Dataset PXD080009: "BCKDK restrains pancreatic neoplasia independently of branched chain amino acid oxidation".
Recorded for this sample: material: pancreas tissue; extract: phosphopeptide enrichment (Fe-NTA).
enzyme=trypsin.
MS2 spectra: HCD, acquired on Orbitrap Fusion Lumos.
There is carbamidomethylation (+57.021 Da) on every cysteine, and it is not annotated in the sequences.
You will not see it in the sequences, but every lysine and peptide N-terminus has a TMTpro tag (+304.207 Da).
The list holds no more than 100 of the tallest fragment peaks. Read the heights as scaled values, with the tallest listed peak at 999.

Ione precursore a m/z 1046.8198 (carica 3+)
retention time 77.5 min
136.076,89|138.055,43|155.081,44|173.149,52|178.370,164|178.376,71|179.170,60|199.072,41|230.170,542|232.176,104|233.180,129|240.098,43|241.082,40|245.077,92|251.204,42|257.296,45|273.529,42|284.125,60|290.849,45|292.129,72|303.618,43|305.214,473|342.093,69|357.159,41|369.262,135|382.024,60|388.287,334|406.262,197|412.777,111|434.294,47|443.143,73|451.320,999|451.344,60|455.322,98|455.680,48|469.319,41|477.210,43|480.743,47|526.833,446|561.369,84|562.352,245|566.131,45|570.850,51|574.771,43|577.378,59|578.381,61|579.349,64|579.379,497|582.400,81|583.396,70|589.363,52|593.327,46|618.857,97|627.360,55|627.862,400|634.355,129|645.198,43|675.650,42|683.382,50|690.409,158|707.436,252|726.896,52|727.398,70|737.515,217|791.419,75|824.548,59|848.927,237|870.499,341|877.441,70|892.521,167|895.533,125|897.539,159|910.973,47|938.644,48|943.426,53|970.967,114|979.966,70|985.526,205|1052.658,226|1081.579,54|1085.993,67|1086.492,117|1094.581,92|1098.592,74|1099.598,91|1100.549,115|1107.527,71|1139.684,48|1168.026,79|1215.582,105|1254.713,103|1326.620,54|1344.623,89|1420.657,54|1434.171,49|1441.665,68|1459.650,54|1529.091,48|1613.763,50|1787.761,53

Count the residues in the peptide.
Length: 18 residues.

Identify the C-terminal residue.
Lysine (K)

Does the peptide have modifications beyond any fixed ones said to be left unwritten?
Yes, list phosphorylation on S8.

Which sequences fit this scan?
  KSLDSDES[Phospho]EDEDDDYQQK [fairly high]

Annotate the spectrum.
  451.320 y1
  579.379 y2
  707.436 y3
  870.499 y4
  985.526 y5
  1100.549 y6
  1215.582 y7
  1344.623 y8
  1459.650 y9
  737.515 b1
  369.262 b1(2+)
  824.548 b2
  412.777 b2(2+)
  469.319 b3(2+)
  1052.658 b4
  526.833 b4(2+)
  1139.684 b5
  1254.713 b6
  627.862 b6(2+)
  434.294 y1-NH3
  561.369 y2-H2O
  562.352 y2-NH3
  690.409 y3-NH3
  1326.620 y8-H2O
  618.857 b6-H2O(2+)
  683.382 b7-H2O(2+)
  726.896 b8-H3PO4(2+)
  791.419 b9-H3PO4(2+)
  848.927 b10-H3PO4(2+)
  970.967 b12-H3PO4(2+)
  1085.993 b14-H3PO4(2+)
  245.077 DE internal
  292.129 YQ internal
  136.076 imm(Y)
  305.214 tag ion
  727.398 b8-H3PO4(2+) 13C
  1086.492 b14-H3PO4(2+) 13C

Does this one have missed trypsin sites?
Count: 1. Location: after K1.

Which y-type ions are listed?
y1, y2, y3, y4, y5, y6, y7, y8 and y9.

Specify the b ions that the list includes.
b1, b2, b3, b4, b5 and b6.